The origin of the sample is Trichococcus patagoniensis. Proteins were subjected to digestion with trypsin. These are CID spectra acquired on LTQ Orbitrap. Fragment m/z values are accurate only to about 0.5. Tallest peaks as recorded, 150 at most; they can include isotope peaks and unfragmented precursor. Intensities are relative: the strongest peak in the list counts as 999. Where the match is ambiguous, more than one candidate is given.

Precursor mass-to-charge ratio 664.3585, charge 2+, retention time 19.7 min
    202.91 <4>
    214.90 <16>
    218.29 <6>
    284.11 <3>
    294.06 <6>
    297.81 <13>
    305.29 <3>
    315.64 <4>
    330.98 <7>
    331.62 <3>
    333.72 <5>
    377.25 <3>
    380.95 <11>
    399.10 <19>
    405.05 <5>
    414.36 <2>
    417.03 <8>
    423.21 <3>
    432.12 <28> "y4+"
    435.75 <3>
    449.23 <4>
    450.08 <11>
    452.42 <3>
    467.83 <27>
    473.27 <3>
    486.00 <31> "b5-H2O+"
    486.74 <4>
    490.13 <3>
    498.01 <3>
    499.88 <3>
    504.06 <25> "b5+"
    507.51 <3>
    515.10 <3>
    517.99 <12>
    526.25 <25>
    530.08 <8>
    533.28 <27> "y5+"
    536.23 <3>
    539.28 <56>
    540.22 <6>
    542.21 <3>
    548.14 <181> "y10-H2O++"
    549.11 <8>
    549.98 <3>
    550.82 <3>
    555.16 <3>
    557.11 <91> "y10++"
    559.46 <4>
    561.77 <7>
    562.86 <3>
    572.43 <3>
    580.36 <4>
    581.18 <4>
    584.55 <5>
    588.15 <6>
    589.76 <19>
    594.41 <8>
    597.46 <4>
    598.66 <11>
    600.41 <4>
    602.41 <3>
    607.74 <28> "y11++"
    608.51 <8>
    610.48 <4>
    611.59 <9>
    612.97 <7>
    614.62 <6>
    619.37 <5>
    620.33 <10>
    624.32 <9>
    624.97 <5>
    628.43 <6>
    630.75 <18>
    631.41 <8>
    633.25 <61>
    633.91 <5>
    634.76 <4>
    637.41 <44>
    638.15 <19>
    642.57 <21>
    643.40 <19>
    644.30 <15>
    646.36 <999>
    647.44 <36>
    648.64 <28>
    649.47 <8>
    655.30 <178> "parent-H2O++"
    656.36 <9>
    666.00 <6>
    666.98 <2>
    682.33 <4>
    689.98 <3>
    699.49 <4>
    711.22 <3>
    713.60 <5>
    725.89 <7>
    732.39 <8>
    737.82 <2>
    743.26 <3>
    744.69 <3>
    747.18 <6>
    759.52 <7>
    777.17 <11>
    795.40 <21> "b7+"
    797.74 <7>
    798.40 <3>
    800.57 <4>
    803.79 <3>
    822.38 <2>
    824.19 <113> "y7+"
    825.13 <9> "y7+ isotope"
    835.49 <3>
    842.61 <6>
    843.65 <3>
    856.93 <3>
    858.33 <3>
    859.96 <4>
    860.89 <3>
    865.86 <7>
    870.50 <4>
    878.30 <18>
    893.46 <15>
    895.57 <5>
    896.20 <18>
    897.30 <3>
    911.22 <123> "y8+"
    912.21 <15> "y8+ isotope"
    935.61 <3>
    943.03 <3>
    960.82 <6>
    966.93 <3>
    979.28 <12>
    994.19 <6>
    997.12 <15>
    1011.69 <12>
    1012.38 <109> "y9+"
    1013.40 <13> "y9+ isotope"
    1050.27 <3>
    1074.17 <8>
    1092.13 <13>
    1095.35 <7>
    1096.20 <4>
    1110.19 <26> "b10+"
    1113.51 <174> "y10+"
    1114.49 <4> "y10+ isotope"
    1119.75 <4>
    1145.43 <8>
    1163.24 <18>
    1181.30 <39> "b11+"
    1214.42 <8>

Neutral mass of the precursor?
The neutral mass is 1326.702 Da, from (m/z − 1.00728) × 2.

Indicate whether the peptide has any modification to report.
Modifications to report: none.

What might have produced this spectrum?
- LTTTSYQTTLAK: 0.99